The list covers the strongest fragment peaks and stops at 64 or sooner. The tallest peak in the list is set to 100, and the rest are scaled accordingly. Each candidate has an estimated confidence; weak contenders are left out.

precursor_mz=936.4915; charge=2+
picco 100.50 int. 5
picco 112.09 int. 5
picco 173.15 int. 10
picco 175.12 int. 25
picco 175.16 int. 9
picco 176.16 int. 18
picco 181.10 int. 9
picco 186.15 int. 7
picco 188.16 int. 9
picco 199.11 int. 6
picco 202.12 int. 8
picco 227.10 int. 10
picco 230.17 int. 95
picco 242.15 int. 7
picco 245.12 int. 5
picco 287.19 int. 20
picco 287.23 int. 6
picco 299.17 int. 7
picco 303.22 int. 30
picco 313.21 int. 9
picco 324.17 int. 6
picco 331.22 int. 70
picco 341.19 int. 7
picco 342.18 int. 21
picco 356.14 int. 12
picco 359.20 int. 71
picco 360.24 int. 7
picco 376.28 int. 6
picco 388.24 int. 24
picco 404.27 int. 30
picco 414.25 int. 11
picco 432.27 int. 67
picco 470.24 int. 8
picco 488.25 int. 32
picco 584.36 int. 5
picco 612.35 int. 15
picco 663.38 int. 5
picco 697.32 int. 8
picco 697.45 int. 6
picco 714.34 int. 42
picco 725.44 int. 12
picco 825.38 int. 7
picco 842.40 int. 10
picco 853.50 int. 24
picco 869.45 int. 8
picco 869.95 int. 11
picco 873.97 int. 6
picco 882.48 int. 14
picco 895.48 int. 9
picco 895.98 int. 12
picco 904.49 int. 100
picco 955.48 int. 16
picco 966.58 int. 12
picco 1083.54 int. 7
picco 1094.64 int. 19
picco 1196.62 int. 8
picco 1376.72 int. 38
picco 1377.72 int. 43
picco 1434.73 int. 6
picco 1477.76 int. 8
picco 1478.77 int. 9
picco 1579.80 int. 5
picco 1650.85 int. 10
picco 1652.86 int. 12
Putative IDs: {"[+229.1629]-TTPM[+15.9949]LQLQPEEPSR": "99%"}
Chemical formula: C77[13C]4H135N20[15N]O27S; Calculated monoisotopic mass: 1870.9662 Da; Mass error: +1.2 ppm; Bonds covered: 10 of 13
Annotated peaks:
175.12,y_1+
359.20,y_3+
488.25,y_4+
714.34,y_6+
842.40,y_7+
955.48,y_8+
1083.54,y_9+
1196.62,y_10+
331.22,b_1+
432.27,b_2+
245.12,y_2-NH3+
341.19,y_3-H2O+
342.18,y_3-NH3+
470.24,y_4-H2O+
697.32,y_6-NH3+
825.38,y_7-NH3+
1376.72,y_12-CH4SO+
1477.76,y_13-CH4SO+
414.25,b_2-H2O+
612.35,b_4-CH4SO+
725.44,b_5-CH4SO+
853.50,b_6-CH4SO+
966.58,b_7-CH4SO+
1094.64,b_8-CH4SO+
303.22,a_1+
404.27,a_2+
904.49,p-CH4SO++
181.10,TP-H2O internal
199.11,TP internal
227.10,PE internal
242.15,LQ internal
356.14,PEE internal
112.09,R-NH3 immonium
230.17,tag ion
1377.72,y_12-CH4SO+ isotope
1478.77,y_13-CH4SO+ isotope

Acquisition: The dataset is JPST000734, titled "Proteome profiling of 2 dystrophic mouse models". Sample species: Mus musculus. Conditions of this sample: strain: C57BL/6 background; material: tibialis anterior muscle; health: mixed: healthy and Duchenne muscular dystrophy models; multiplexed genotypes: wild type, mdx, mdx52 (3 mice each); fraction: IEF fraction 55. Enzyme used for proteolysis: trypsin. These are HCD spectra acquired on Q Exactive.